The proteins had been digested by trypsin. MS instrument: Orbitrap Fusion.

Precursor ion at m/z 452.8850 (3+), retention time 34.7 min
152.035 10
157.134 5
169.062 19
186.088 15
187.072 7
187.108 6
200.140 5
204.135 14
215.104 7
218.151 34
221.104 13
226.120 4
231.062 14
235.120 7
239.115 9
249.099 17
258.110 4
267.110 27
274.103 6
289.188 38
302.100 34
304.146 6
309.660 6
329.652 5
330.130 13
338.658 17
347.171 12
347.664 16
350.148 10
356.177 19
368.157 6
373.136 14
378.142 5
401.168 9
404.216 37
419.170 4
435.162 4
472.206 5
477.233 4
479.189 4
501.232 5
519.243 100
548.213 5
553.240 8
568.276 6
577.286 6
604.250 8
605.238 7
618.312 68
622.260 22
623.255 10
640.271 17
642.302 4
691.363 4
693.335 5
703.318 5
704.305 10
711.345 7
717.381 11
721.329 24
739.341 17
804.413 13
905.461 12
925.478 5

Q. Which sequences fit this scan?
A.
1. GQEHTSVVDDAAK (confident, 99%)

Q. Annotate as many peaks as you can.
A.
y5: 519.243
y6: 618.312
y3: 289.188
y4: 404.216
y2: 218.151
int. DDA: 302.100
int. EH: 267.110
b7-H2O: 721.329
b6-H2O: 622.260
b2-NH3: 169.062
int. EH-H2O: 249.099
b6: 640.271
b7: 739.341
b2: 186.088
int. DD: 231.062
int. DDAA: 373.136
int. HT-H2O: 221.104
int. VDD: 330.130
y8: 804.413
y9: 905.461
y7: 717.381
int. EHT-H2O: 350.148
int. VDDA: 401.168
int. HT: 239.115
b5: 553.240
int. DA: 187.072
a7: 711.345
int. VD: 215.104
int. SV: 187.108
y6++: 309.660
int. EHT: 368.157
y11-H2O++: 577.286
y2-H2O: 200.140
y5-H2O: 501.232
b4-NH3: 435.162
int. QE: 258.110

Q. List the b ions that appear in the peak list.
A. b2, b5, b6 and b7.